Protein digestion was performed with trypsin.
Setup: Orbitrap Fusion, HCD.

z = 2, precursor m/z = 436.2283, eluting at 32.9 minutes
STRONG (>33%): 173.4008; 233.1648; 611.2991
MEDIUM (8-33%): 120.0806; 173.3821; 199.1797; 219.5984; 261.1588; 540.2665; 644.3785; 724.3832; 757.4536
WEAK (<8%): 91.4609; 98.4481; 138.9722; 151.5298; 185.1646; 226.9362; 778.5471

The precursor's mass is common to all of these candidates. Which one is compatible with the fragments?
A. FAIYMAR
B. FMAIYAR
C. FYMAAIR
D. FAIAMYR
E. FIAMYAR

Answer: E
Number of matched b and y ions: 2 for A, 1 for B, 1 for C, 2 for D and 4 for E.

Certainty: 98%
Assignments: {"y5": 611.30, "a2": 233.16, "immonium F": 120.08, "b2": 261.16, "y4": 540.27, "y6": 724.38}